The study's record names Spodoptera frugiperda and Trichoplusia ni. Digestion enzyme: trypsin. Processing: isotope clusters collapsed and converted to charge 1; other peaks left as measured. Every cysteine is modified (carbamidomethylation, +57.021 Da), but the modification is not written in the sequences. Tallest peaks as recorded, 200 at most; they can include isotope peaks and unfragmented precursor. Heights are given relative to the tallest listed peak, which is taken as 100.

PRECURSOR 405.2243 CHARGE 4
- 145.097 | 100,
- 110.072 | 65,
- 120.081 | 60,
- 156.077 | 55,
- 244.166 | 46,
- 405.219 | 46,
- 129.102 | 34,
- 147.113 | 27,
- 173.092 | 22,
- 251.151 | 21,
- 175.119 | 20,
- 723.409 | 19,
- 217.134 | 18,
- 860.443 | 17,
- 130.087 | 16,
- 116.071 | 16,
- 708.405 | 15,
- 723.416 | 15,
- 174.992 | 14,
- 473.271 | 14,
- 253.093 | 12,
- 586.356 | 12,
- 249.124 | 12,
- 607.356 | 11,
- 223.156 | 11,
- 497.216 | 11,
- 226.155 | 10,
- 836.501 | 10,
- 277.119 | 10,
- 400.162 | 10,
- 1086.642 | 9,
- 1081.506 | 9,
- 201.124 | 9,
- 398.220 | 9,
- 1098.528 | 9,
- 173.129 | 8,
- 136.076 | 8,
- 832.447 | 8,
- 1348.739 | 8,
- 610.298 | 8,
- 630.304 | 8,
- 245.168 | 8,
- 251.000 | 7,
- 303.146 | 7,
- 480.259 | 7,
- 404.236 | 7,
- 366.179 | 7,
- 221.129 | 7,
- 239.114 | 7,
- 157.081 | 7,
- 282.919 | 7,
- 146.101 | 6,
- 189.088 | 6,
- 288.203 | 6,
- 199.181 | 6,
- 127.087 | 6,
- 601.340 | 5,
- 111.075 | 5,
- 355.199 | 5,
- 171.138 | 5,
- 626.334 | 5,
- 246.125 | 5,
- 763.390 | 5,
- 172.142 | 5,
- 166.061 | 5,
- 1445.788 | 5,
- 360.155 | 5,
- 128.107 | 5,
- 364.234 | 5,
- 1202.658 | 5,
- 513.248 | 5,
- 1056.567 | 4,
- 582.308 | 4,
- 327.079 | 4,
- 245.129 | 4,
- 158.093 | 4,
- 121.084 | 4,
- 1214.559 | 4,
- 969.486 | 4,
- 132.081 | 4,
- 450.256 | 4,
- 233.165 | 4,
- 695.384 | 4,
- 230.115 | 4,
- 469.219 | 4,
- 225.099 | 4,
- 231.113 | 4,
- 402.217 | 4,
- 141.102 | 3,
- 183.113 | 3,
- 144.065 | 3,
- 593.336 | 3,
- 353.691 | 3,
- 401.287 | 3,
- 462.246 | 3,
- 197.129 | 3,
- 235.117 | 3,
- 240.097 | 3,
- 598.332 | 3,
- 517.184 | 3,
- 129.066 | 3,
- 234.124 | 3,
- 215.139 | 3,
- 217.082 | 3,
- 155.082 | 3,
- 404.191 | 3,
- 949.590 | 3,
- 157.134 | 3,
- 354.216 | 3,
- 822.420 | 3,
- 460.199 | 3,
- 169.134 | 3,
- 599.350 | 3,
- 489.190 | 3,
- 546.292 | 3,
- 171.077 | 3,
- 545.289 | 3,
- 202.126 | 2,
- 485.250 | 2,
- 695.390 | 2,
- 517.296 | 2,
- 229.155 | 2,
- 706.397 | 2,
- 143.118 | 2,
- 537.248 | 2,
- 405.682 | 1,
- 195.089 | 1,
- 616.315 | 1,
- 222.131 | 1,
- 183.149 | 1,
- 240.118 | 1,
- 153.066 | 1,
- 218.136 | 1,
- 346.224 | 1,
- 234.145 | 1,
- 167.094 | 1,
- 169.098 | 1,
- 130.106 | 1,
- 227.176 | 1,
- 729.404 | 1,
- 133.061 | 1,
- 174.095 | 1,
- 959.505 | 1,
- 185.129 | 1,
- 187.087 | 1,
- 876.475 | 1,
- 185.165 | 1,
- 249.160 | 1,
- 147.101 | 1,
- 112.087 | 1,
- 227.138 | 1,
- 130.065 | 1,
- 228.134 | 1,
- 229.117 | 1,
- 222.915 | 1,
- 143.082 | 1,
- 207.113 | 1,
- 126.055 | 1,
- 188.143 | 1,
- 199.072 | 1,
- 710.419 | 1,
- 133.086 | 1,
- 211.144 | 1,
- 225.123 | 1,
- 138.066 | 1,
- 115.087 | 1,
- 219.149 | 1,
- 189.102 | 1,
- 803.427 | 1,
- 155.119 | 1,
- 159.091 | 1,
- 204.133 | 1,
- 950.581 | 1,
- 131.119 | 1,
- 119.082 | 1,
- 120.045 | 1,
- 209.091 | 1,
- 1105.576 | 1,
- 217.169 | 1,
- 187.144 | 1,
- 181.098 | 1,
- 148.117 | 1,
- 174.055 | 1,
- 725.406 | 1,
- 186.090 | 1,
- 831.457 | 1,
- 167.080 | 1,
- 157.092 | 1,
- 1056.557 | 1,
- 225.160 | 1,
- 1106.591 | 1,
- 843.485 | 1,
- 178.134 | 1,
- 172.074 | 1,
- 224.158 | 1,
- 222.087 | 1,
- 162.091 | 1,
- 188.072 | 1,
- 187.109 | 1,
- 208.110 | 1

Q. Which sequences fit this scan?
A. TAPFDHLLHITQPK 0.99

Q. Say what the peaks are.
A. 147.113 [y1] | 244.166 [y2] | 473.271 [y4] | 586.356 [y5] | 723.416 [y6] | 836.501 [y7] | 949.590 [y8] | 1086.642 [y9] | 601.340 [y10^2] | 1348.739 [y11] | 450.256 [y11^3] | 1445.788 [y12] | 173.092 [b2] | 129.102 [y1-H2O] | 130.087 [y1-NH3] | 226.155 [y2-H2O] | 227.138 [y2-NH3] | 354.216 [y3-H2O] | 355.199 [y3-NH3] | 228.134 [y4-H2O^2] | 155.082 [b2-H2O] | 145.097 [a2] | 141.102 [int. AP-CO] | 169.098 [int. AP] | 187.144 [int. IT-CO] | 197.129 [int. IT-H2O] | 199.181 [int. LL-CO] | 215.139 [int. IT] | 217.134 [int. PF-CO] | 223.156 [int. HL-CO] | 225.099 [int. DH-CO] | 227.176 [int. LL] | 230.115 [int. TQ] | 245.129 [int. PF] | 251.151 [int. HL] | 253.093 [int. DH] | 360.155 [int. PFD] | 364.234 [int. HLL] | 366.179 [int. DHL] | 400.162 [int. FDH] | 480.259 [int. HITQ] | 497.216 [int. PFDH] | 513.248 [int. FDHL] | 610.298 [int. PFDHL] | 110.072 [H immonium] | 120.081 [F immonium] | 111.075 [H immonium isotope] | 121.084 [F immonium isotope] | 130.106 [y1-H2O isotope] | 146.101 [a2 isotope] | 148.117 [y1 isotope] | 174.095 [b2 isotope] | 218.136 [int. PF-CO isotope] | 224.158 [int. HL-CO isotope] | 245.168 [y2 isotope]

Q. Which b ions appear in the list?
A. b2.

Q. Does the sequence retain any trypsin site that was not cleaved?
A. None.

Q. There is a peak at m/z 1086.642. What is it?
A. m/z 1086.642 = y9; the last 9 residues (HLLHITQPK), charge 1+.